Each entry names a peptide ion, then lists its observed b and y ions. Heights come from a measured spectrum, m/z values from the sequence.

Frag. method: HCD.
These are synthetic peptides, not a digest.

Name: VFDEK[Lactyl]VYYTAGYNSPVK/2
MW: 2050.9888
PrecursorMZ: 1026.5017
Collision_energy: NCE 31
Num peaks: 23
147.113 9 y1
246.181 12 y2
247.144 25 b2
343.234 59 y3
362.171 31 b3
418.219 3 y8 2+
430.266 41 y4
491.214 51 b4
544.309 28 y5
673.319 31 b11 2+
691.330 39 b5
707.372 3 y6
754.851 4 b12 2+
764.394 25 y7
790.398 39 b6
835.431 14 y8
936.479 75 y9
1099.542 100 y10
1262.605 86 y11
1345.631 23 b11
1361.674 34 y12
1561.790 1 y13
1806.822 2 b15

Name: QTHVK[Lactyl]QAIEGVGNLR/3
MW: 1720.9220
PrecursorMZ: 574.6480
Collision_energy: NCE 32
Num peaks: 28
175.119 75 y1
279.672 1 y5 2+
288.203 38 y2
308.182 1 y6 2+
333.682 12 b5 2+
367.172 6 b3
372.704 1 y7 2+
397.711 36 b6 2+
402.246 11 y3
433.230 31 b7 2+
459.267 46 y4
466.241 11 b4
489.772 1 b8 2+
554.293 3 b9 2+
558.336 16 y5
615.357 91 y6
666.357 14 b5
744.400 100 y7
774.412 1 b14 2+
794.416 19 b6
797.439 1 y14 2+
857.484 18 y8
865.453 48 b7
928.521 8 y9
978.537 7 b8
1056.580 2 y10
1107.579 1 b9
1164.601 1 b10

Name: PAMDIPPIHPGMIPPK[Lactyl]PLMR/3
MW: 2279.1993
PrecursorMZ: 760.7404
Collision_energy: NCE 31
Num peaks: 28
169.097 100 b2
175.119 33 y1
300.138 25 b3
358.710 3 y5 2+
415.165 73 b4
455.763 35 y7 2+
516.296 11 y4
528.249 56 b5
625.301 10 b6
629.310 3 b12 2+
722.354 1 b7
723.391 17 y12 2+
734.378 5 b14 2+
813.465 19 y6
835.438 5 b8
876.986 88 y15 2+
910.518 68 y7
933.528 8 y16 2+
972.497 12 b9
1023.602 8 y8
1056.562 22 y18 2+
1069.550 2 b10
1092.081 5 y19 2+
1154.642 6 y9
1211.664 8 y10
1257.612 2 b12
1308.717 33 y11
1655.912 5 y14

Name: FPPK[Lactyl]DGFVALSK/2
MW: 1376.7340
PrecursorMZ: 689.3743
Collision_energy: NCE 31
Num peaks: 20
147.113 39 y1
234.145 38 y2
245.128 30 b2
347.229 10 y3
418.266 7 y4
480.745 1 b8 2+
517.334 1 y5
518.787 1 y9 2+
542.297 2 b4
567.314 14 y10 2+
615.840 100 y11 2+
714.346 8 b6
721.424 9 y7
836.451 9 y8
861.414 3 b7
960.483 11 b8
1031.520 2 b9
1036.567 5 y9
1133.620 60 y10
1231.636 1 b11

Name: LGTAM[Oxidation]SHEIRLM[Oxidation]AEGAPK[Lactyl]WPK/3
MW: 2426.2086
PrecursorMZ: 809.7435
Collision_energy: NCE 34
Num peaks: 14
147.113 7 y1
171.113 4 b2
244.166 4 y2
272.160 30 b3
727.414 38 y5
786.879 16 b14 2+
798.451 21 y6
815.390 25 b15 2+
843.367 11 b8
850.908 10 b16 2+
855.472 100 y7
899.435 9 b17 2+
956.451 16 b9
1078.535 54 y18 2+

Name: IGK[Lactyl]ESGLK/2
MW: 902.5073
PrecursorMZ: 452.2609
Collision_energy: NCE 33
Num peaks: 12
147.113 38 y1
171.113 9 b2
260.197 10 y2
317.218 7 y3
367.208 3 y6 2+
371.229 4 b3
404.250 18 y4
533.293 15 y5
587.304 1 b5
644.325 6 b6
733.409 16 y6
790.430 100 y7

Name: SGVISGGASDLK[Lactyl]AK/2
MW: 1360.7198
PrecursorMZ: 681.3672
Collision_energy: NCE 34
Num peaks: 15
145.061 6 b2
147.113 24 y1
218.150 6 y2
244.129 85 b3
357.213 6 b4
418.266 14 y3
444.245 6 b5
531.350 17 y4
559.806 7 y11 2+
733.409 11 y6
804.446 13 y7
861.468 12 y8
918.489 51 y9
1005.521 100 y10
1118.605 20 y11

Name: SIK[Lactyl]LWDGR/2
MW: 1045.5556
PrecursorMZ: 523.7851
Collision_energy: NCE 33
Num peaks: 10
175.119 26 y1
201.123 18 b2
232.140 60 y2
347.167 14 y3
401.239 28 b3
423.727 13 y6 2+
480.269 2 y7 2+
533.247 67 y4
646.331 82 y5
846.447 100 y6

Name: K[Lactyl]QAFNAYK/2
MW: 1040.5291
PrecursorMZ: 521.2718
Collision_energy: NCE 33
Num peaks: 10
147.113 72 y1
310.176 6 y2
329.182 5 b2
381.213 44 y3
421.214 4 y7 2+
495.256 73 y4
642.325 100 y5
661.330 8 b5
713.362 78 y6
841.420 7 y7

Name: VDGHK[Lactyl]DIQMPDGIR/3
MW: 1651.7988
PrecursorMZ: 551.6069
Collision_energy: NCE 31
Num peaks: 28
144.605 1 y2 2+
175.119 29 y1
205.095 1 b4 2+
215.103 5 b2
279.156 35 y5 2+
288.203 2 y2
344.676 3 y6 2+
345.224 37 y3
362.667 12 b6 2+
409.183 8 b4
419.209 5 b7 2+
460.251 15 y4
483.238 6 b8 2+
548.758 1 b9 2+
557.304 100 y5
609.299 4 b5
622.819 1 y10 2+
688.345 25 y6
691.348 2 y11 2+
719.859 2 y12 2+
724.326 15 b6
816.403 8 y7
837.410 21 b7
929.487 1 y8
965.469 16 b8
1044.514 2 y9
1096.509 2 b9
1244.630 2 y10

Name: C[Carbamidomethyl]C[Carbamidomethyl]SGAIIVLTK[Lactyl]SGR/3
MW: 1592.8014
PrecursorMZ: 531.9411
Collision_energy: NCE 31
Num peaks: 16
175.119 15 y1
232.140 12 y2
260.148 4 y4 2+
310.672 12 y5 2+
319.172 34 y3
367.214 10 y6 2+
416.748 1 y7 2+
473.290 1 y8 2+
519.289 35 y4
620.336 100 y5
637.377 1 y12 2+
717.393 1 y13 2+
733.420 81 y6
832.489 41 y7
945.573 5 y8
1058.657 1 y9